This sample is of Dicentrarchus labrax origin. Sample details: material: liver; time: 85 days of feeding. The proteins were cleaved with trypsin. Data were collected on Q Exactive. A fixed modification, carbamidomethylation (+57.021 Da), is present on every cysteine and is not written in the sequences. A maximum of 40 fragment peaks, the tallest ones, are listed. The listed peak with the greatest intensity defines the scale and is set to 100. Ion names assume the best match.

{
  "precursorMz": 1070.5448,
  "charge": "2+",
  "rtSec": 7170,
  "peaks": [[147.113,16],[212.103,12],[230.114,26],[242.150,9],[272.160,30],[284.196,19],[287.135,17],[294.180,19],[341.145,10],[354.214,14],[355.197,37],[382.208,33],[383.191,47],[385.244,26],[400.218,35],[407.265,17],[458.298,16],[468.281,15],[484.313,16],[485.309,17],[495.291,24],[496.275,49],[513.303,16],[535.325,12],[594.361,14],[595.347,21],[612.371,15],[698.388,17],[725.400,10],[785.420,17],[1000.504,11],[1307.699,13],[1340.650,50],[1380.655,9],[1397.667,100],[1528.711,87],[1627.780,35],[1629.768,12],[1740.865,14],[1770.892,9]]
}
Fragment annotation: 147.113 [y1 +K]; 294.180 [y2 +F]; 407.265 [y3 +L]; 535.325 [y4 +Q]; 698.388 [y5 +Y]; 785.420 [y6 +S]; 1000.504 [y8 +SQ]; 1340.650 [y11 +PEN]; 1397.667 [y12 +G]; 1528.711 [y13 +M]; 1627.780 [y14 +V]; 1740.865 [y15 +L]; 230.114 [b2 +QT]; 287.135 [b3 +G]; 400.218 [b4 +L]; 513.303 [b5 +L]; 612.371 [b6 +V]; 1380.655 [y12-NH3]; 212.103 [b2-H2O]; 382.208 [b4-H2O]; 383.191 [b4-NH3]; 495.291 [b5-H2O]; 496.275 [b5-NH3]; 594.361 [b6-H2O]; 595.347 [b6-NH3]; 725.400 [b7-H2O]; 485.309 [a5]; 242.150 [int QL]; 272.160 [int TGL]; 284.196 [int GLL]; 341.145 [int PEN]; 385.244 [int TGLL]
Top hit: QTGLLVMGPENSQSYQLFK
Match probability: 99%
Modified residues: none
Formula: C95H150N24O30S
Monoisotopic mass: 2139.0670 Da
Explained intensity: 86%
Backbone bonds with an ion: 14 of 18
Source protein: Peroxisomal sarcosine oxidase (pipox, A0A8C4E2U3)
Protein's organism: Dicentrarchus labrax
Observed mass: 2139.075 Da